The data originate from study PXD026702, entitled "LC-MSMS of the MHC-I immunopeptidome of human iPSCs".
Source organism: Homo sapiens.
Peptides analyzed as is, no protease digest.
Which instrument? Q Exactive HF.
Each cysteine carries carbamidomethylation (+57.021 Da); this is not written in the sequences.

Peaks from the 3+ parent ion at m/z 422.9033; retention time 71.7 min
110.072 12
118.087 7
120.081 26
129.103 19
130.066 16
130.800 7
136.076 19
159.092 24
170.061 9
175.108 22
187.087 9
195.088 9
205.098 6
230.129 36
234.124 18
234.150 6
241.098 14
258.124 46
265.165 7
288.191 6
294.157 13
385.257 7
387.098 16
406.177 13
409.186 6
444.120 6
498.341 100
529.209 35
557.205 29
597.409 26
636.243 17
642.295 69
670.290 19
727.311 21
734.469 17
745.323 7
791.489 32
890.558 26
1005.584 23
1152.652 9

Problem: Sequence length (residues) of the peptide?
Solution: 11 residues in total.

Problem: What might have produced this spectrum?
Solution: {"NFDVGHVPIRL": "secure"}

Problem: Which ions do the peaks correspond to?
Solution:
* 498.341 = y4
* 597.409 = y5
* 734.469 = y6
* 791.489 = y7
* 890.558 = y8
* 1005.584 = y9
* 1152.652 = y10
* 670.290 = b6
* 234.124 = a2
* 294.157 = int(VGH)
* 409.186 = int(DVGH)
* 110.072 = H immonium
* 120.081 = F immonium

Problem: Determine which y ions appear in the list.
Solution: y4, y5, y6, y7, y8, y9 and y10.

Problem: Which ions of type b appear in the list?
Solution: b6.

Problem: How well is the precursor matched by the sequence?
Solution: Theoretical m/z 422.9033; mass error 0.0 ppm.

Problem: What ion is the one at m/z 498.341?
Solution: The peak at m/z 498.341 is assigned to y4, which represents the last 4 residues (PIRL), charge 1+.